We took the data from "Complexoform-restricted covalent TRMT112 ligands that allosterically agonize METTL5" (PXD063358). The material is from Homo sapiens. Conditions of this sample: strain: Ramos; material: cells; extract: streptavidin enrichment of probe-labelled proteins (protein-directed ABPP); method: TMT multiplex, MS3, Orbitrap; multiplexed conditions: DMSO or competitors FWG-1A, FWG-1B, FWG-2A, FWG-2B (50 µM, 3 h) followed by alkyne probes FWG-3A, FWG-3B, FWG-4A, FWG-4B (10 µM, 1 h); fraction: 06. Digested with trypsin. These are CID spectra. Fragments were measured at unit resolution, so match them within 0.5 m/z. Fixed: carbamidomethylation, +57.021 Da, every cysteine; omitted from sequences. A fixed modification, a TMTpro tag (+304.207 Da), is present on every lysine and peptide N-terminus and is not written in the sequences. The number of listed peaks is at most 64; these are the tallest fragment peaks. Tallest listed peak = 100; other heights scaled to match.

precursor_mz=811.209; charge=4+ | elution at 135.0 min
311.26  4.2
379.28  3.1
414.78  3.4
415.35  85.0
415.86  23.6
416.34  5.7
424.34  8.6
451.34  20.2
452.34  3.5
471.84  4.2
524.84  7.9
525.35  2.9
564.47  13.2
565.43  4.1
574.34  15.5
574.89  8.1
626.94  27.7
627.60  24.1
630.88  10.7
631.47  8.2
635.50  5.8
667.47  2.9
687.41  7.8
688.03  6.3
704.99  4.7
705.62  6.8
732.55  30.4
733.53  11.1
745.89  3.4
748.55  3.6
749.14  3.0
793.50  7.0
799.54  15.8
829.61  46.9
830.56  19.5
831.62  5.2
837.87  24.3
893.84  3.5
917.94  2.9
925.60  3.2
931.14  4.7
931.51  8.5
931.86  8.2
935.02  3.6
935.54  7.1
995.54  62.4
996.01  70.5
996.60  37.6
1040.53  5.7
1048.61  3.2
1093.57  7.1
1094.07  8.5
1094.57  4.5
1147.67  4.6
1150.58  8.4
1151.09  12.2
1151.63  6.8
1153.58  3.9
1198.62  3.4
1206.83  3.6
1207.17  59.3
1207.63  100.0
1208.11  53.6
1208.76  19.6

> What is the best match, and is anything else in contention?
1. GSEIEDLVLLDEESRPVNLPPALK, probability 99%

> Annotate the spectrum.
- y5++, 415.35
- y1, 451.34
- y1 isotope, 452.34
- y6++, 471.84
- y2, 564.47
- y2 isotope, 565.43
- b8++, 574.34
- y9++, 626.94
- b9++, 630.88
- y3, 635.50
- y10++, 704.99
- y4, 732.55
- y4 isotope, 733.53
- y11++, 748.55
- y5, 829.61
- y5 isotope, 830.56
- y6-NH3, 925.60
- y14++, 935.02
- b6, 935.54
- b15++, 996.01
- b7, 1048.61
- b17++, 1094.07
- b8, 1147.67
- b18++, 1151.09
- b19++, 1207.63

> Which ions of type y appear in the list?
y1, y2, y3, y4, y5, y6, y9, y10, y11 and y14.

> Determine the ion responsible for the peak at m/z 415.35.
The signal at m/z 415.35 is annotated y5++: the last 5 residues (PPALK), charge 2+.